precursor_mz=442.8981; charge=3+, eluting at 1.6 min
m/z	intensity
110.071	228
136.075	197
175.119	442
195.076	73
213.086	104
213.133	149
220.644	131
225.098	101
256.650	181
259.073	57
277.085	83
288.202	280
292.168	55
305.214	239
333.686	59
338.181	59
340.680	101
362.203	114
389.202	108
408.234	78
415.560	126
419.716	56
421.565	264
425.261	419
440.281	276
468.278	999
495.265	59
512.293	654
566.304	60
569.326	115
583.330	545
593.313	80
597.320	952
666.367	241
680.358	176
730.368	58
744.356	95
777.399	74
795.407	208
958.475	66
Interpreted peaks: 175.12 (y1 +R), 288.20 (y2 +L), 425.26 (y3 +H), 213.13 (y3 2+), 512.29 (y4 +S), 256.65 (y4 2+), 583.33 (y5 +A), 292.17 (y5 2+), 730.37 (y6 +M(+15.99)), 468.28 (b1 +(+304.21)-Y), 597.32 (b2 +E), 744.36 (b3 +M(+15.99)), 408.23 (y3-NH3), 495.27 (y4-NH3), 566.30 (y5-NH3), 666.37 (y6-CH4SO), 795.41 (y7-CH4SO), 680.36 (b3-CH4SO), 440.28 (a1), 569.33 (a2), 421.57 (parent-CH4SO 3+), 225.10 (int(SH)), 259.07 (int(EM(+15.99)-H2O)), 277.09 (int(EM(+15.99))), 338.18 (int(SHL)), 110.07 (immonium H), 136.08 (immonium Y), 305.21 (whole tag)
Proposed peptide: (+304.21)-YEM(+15.99)ASHLR (99%)
PTMs: a TMTpro tag on the N-terminus and oxidation on M3
Elemental formula: C51[13C]7H92N14[15N]2O17S
Monoisotopic mass: 1325.6723 Da
Intensity explained: 87%
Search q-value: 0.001
Protein: Profilin-1 (PFN1, P07737)
Position in protein: 129-136
Neutral mass: 1325.672 Da

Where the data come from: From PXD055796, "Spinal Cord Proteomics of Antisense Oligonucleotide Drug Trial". The analysed material came from Homo sapiens. Sample conditions: run type: fraction series; material: spinal cord tissue; extract: high-pH reversed-phase peptide fraction; fraction: 56. Proteins were proteolysed with trypsin. Data were collected with HCD fragmentation on Orbitrap Astral.